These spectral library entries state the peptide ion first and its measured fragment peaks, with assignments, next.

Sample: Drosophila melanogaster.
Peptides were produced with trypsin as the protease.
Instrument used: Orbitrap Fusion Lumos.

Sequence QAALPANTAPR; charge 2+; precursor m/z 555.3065
{109.982, 1}
{123.613, 1}
{129.099, 1}
{155.116, 2}
{172.108, 3} = a2
{175.117, 1} = y1
{178.177, 3}
{182.092, 2} = b2-H2O
{187.144, 2}
{197.462, 1}
{200.103, 6} = b2
{229.100, 2}
{246.126, 31}
{253.129, 5} = b3-H2O
{271.141, 8} = b3
{274.121, 10}
{338.217, 2}
{345.158, 7}
{349.182, 4}
{366.212, 5} = b4-H2O
{537.265, 3}
{545.775, 6}
{549.298, 6}
{558.316, 3}
{593.320, 3}
{594.309, 2}
{629.327, 3} = y6
{663.329, 3}
{664.334, 7}
{677.355, 6}
{726.390, 100} = y7
{764.389, 34}
{778.411, 4}
{817.406, 4}
{819.415, 3}
{835.428, 69}
{839.478, 7} = y8
{883.349, 4}
{910.504, 17} = y9
{1091.586, 38}
Assignment confidence: confident

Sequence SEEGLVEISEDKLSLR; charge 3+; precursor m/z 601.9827
{154.050, 3}
{161.090, 2}
{171.075, 6}
{178.224, 6}
{187.070, 3} = internal EG
{189.086, 31} = a2
{201.122, 4} = internal IS
{217.081, 27} = b2
{229.117, 5} = internal VE
{300.156, 6} = internal EGL
{375.237, 4} = y3
{381.211, 4}
{399.222, 4} = internal EGLV
{403.140, 3} = b4
{412.423, 3}
{474.260, 7} = y8(2+)
{510.254, 7}
{586.820, 1} = y10-NH3(2+)
{616.402, 4} = y5
{731.407, 10}
{760.513, 4}
{785.422, 14} = y14-H2O(2+)
{785.938, 9}
{860.491, 9} = y7
{947.508, 48} = y8
{1060.596, 52} = y9
{1171.615, 12} = y10-H2O
{1189.634, 65} = y10
{1190.617, 11}
{1288.710, 60} = y11
{1401.799, 18} = y12
{1458.816, 79} = y13
{1553.666, 6}
{1587.851, 100} = y14
Assignment confidence: confident